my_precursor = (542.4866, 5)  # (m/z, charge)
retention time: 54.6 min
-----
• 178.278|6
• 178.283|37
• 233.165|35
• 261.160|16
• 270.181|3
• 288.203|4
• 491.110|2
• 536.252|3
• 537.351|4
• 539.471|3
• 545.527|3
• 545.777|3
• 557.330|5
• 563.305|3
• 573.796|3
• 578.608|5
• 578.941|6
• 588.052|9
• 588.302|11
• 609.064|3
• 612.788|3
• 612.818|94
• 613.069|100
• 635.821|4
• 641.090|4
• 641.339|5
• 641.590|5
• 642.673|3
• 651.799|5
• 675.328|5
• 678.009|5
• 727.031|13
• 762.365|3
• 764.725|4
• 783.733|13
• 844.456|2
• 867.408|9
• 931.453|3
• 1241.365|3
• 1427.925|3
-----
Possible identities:
1. FIVGLFGLKPASEHELAHSEEELR, 0.90
Chemical formula: C123H190N32O37; Calculated monoisotopic mass: 2707.3970 Da; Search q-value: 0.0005; Source protein: UPF0053 protein YrkA (yrkA, P54428); Position in protein: 162-185; Observed mass: 2707.397 Da; Order not fixed by the main ion series: F1-I2, G4-L5, G7-L8, P10-H18, L23-R24
Fragment matches: 233.165 = a2 | 261.160 = b2 | 270.181 = int IVG | 288.203 = y2 | 578.608 = y15(3+) | 578.941 = y15(3+)+i | 675.328 = y5 | 678.009 = y18(3+) | 727.031 = y19(3+) | 762.365 = y6 | 764.725 = b21(3+) | 783.733 = y21(3+) | 867.408 = y15(2+) | 931.453 = y16(2+)

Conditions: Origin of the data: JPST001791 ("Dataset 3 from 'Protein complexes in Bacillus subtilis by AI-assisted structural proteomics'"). Source species: Bacillus subtilis subsp. subtilis str. 168. Recorded for this sample: strain: 168; material: cells, soluble proteome; treatment: in-cell crosslinking with DSSO; extract: crosslinked peptides enriched by cation exchange and size exclusion chromatography. Digestion of the proteins employed trypsin. The experiment used Orbitrap Fusion Lumos as its mass spectrometer.